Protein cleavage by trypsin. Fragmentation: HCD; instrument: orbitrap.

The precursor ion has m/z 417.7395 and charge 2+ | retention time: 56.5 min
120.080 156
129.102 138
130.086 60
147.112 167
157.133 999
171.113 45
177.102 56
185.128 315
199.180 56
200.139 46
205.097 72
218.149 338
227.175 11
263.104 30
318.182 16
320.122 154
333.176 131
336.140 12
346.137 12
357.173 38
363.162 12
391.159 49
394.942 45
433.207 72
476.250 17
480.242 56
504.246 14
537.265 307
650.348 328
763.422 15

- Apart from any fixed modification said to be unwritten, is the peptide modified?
  Negative.

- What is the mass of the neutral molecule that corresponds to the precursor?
  833.464 Da. Working: subtract the proton mass 1.00728 from the m/z, then multiply by 2.

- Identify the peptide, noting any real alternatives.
  - ALLGFDAK: very high

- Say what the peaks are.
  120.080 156 Imm-F
129.102 138 y1-H2O
130.086 60 y1-NH3
147.112 167 y1
157.133 999 a2
171.113 45 int LG
177.102 56 int GF-CO
185.128 315 b2
199.180 56 int LL-CO
200.139 46 y2-H2O
205.097 72 int GF
218.149 338 y2
227.175 11 int LL
263.104 30 int FD
318.182 16 int LGF
320.122 154 int GFD
333.176 131 y3
336.140 12 unknown
346.137 12 unknown
357.173 38 unknown
363.162 12 unknown
391.159 49 int GFDA
394.942 45 unknown
433.207 72 int LGFD
476.250 17 unknown
480.242 56 y4
504.246 14 unknown
537.265 307 y5
650.348 328 y6
763.422 15 unknown

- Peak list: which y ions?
  y1, y2, y3, y4, y5 and y6.

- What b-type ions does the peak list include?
  b2.

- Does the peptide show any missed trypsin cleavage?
  There are none.

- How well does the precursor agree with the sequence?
  Calculation gives m/z 417.7396, hence an error of -0.3 ppm.